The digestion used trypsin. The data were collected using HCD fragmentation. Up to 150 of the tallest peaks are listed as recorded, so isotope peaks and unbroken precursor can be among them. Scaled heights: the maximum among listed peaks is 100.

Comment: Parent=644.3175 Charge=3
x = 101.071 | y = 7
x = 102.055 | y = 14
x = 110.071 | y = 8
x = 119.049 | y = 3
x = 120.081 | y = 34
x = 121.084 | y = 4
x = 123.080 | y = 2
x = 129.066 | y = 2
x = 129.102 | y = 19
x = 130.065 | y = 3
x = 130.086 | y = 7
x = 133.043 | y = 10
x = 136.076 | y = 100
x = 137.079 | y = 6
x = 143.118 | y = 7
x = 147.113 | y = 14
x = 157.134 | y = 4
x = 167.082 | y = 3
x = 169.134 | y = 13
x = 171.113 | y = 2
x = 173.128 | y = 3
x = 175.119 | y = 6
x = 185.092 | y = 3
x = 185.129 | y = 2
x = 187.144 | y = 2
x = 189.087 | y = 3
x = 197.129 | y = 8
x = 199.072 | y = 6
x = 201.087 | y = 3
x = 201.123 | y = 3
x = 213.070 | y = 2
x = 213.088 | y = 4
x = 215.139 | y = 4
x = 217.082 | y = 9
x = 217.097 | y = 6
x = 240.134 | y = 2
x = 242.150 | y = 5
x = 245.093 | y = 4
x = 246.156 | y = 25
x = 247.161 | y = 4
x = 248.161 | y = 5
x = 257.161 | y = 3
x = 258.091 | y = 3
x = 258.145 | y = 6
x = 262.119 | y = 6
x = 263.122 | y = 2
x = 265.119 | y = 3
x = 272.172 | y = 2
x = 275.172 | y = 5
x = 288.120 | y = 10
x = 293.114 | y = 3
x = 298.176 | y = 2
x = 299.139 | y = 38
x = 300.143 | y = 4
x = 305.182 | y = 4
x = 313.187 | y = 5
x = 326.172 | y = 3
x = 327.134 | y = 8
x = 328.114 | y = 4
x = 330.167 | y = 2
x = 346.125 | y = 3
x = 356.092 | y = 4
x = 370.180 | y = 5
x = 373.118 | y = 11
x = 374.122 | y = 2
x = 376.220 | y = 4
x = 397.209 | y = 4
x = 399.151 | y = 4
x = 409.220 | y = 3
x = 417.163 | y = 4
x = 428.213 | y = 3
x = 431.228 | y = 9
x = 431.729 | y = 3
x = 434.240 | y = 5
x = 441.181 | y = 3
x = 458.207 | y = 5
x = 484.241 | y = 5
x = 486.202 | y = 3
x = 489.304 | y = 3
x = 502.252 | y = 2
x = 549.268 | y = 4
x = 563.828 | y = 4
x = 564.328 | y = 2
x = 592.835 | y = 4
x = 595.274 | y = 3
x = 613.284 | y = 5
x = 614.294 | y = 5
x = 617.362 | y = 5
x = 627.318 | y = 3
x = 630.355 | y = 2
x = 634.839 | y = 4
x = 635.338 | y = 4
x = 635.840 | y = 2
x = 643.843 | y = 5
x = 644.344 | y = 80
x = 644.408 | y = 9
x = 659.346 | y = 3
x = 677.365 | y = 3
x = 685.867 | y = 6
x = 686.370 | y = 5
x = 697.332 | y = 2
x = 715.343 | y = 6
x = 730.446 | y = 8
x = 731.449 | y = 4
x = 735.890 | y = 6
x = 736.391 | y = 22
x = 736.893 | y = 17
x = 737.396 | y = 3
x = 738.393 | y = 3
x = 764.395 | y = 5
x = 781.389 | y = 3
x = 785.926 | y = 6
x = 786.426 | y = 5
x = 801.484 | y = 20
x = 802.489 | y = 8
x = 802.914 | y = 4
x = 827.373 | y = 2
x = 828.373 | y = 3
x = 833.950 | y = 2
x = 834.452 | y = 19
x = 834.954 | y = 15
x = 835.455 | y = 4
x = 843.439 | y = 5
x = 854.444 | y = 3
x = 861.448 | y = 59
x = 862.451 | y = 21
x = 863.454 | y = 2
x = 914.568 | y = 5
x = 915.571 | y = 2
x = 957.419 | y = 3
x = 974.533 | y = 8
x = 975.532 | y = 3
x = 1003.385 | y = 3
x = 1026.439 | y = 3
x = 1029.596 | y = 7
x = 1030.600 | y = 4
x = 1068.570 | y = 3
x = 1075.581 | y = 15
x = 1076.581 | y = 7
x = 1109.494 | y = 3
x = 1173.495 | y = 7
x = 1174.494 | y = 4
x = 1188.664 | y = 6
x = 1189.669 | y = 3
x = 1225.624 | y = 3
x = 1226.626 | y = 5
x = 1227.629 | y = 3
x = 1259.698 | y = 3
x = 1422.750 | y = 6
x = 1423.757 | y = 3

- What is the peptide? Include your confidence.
  1) YYESEALTIPSKDWTK, 99%

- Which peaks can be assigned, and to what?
  147.11 [y1+] | 248.16 [y2+] | 434.24 [y3+] | 549.27 [y4+] | 677.37 [y5+] | 764.40 [y6+] | 861.45 [y7+] | 431.23 [y7++] | 974.53 [y8+] | 1075.58 [y9+] | 1188.66 [y10+] | 1259.70 [y11+] | 630.36 [y11++] | 738.39 [y13++] | 802.91 [y14++] | 327.13 [b2+] | 957.42 [b8+] | 129.10 [y1-H2O+] | 130.09 [y1-NH3+] | 659.35 [y5-H2O+] | 843.44 [y7-H2O+] | 685.87 [y12-H2O++] | 299.14 [a2+] | 288.12 [int(SEA)] | 298.18 [int(IPS)] | 313.19 [int(PSK)] | 328.11 [int(ESE-H2O)] | 346.13 [int(ESE)] | 417.16 [int(ESEA)] | 428.21 [int(PSKD)] | 614.29 [int(PSKDW)] | 715.34 [int(PSKDWT)] | 102.06 [E immonium] | 136.08 [Y immonium] | 137.08 [Y immonium isotope] | 300.14 [a2+ isotope] | 431.73 [y7++ isotope] | 686.37 [y12-H2O++ isotope] | 862.45 [y7+ isotope] | 863.45 [y7+ 2nd isotope] | 975.53 [y8+ isotope] | 1076.58 [y9+ isotope] | 1189.67 [y10+ isotope]

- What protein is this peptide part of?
  Corticosteroid-binding globulin (Serpina6, Q06770), residues 143 to 158; it is shared, with other genes numbering 1.